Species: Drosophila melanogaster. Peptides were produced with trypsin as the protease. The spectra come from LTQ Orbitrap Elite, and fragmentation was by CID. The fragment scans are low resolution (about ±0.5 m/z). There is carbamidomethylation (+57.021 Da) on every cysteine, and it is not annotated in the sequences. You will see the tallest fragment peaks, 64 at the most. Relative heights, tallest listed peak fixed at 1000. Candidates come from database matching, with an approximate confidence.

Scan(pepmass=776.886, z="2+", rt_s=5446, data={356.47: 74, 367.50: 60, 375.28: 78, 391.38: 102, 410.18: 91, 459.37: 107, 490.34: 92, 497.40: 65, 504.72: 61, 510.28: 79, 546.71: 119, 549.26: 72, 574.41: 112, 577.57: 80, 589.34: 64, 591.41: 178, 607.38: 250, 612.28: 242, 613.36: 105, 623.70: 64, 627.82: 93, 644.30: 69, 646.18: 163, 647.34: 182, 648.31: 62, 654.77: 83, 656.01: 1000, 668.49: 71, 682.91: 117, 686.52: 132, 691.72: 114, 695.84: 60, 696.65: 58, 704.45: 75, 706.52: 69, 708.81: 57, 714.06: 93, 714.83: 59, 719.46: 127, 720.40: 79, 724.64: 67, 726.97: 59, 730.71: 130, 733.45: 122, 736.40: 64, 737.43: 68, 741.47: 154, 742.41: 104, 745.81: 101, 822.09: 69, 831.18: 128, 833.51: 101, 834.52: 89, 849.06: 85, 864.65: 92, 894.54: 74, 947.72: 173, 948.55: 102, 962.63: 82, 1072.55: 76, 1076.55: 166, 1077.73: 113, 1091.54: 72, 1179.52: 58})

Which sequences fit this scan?
ELPHENELTVSER [99%]

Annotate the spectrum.
* 656.01 = y11^2+
* 607.38 = y10^2+
* 591.41 = y5
* 947.72 = y8
* 1076.55 = y9
* 686.52 = y6-H2O
* 1077.73 = y9 13C
* 574.41 = y5-NH3
* 459.37 = b4-H2O
* 948.55 = y8 13C
* 391.38 = y3
* 833.51 = y7
* 490.34 = y4
* 962.63 = b8
* 704.45 = y6